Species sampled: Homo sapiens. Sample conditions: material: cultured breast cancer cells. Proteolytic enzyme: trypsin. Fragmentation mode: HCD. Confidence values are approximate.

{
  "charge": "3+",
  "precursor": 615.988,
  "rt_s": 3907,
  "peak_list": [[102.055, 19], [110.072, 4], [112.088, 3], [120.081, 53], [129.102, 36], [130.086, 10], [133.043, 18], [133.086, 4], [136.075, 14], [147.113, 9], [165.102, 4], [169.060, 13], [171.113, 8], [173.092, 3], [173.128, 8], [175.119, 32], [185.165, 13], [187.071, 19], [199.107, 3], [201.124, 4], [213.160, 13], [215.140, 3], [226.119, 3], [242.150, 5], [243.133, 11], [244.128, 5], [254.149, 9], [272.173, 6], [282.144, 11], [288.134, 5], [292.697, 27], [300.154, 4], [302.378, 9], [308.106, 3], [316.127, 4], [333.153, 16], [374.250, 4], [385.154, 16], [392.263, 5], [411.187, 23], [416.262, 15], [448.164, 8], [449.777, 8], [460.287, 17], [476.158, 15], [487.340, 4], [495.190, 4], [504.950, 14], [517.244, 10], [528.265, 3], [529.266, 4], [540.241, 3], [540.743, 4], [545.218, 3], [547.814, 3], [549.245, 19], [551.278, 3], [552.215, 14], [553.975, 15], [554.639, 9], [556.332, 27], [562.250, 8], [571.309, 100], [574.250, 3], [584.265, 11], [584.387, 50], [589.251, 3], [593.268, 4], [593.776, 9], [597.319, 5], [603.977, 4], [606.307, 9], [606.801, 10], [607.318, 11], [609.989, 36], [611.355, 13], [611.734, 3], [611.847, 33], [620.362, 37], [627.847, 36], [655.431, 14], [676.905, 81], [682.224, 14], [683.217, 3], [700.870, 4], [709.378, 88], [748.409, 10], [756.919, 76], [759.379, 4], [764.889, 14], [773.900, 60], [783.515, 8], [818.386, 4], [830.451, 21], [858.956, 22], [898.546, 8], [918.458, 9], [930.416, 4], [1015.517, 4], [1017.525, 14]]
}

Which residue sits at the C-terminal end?
The residue is arginine (R).

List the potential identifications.
* EGFC[Carbamidomethyl]LQNVDKAPLAKR: fairly confident, 90%

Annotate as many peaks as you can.
ion	m/z
y1	175.12
y3	374.25
y4	487.34
y5	584.39
y5++	292.70
y6	655.43
y7	783.52
y7++	392.26
y8	898.55
y8++	449.78
y10++	556.33
y11++	620.36
y12++	676.91
y13++	756.92
y13+++	504.95
y14++	830.45
y14+++	553.98
y15++	858.96
b2	187.07
y10-NH3++	547.81
y11-H2O++	611.36
y11-NH3++	611.85
y13-NH3++	748.41
b2-H2O	169.06
b3-H2O	316.13
b4-H2O	476.16
b8-H2O	930.42
a1	102.06
precursor-H2O+++	609.99
LQ internal	242.15
DK internal	244.13
FC[Carbamidomethyl] internal	308.11
FC[Carbamidomethyl]LQ internal	549.25
immonium R-NH3	112.09
immonium F	120.08
immonium C(cam)	133.04